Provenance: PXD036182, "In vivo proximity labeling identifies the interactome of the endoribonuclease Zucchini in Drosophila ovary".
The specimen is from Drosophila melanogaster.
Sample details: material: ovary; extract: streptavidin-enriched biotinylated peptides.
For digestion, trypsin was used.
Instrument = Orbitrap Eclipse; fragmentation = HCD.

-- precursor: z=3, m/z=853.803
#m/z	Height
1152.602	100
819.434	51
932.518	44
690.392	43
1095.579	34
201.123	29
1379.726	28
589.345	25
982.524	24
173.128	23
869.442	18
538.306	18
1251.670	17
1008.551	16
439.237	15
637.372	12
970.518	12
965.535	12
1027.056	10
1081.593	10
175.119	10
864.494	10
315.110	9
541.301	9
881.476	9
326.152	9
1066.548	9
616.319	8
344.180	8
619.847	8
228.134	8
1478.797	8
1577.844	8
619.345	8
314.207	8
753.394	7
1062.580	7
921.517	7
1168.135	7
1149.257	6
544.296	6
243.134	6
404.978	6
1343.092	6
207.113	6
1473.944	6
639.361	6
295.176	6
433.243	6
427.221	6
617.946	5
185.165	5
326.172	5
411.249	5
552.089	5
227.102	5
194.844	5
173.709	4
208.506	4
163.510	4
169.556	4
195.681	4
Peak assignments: y1 +R 175.119; y5 589.345; y5++ 295.176; y6 +T 690.392; y7 +E 819.434; y8 +I 932.518; y9 +Y 1095.579; y10 +G 1152.602; y11 +V 1251.670; y13 +GA 1379.726; y14 +V 1478.797; y19++ 1008.551; b2 +TV 201.123; b3 +L 314.207; b5 +ET 544.296; b8 +PPM 869.442; b9 +I 982.524; b10 +V 1081.593; a2 173.128; internal-VGA 228.134; internal-LE 243.134; internal-PPM 326.152; internal-LET-H2O 326.172; internal-LET 344.180; internal-VGYI 433.243; internal-PPMI 439.237; internal-PPMIV 538.306; internal-PPMIVV 637.372
Leading candidate: TVLETPPMIVVGAVGYIETPFGLR
Estimated probability: 99%
Modified residues: none | Elemental formula: C119H191N27O33S | Explained intensity: 72% | Bonds covered: 15 of 23 | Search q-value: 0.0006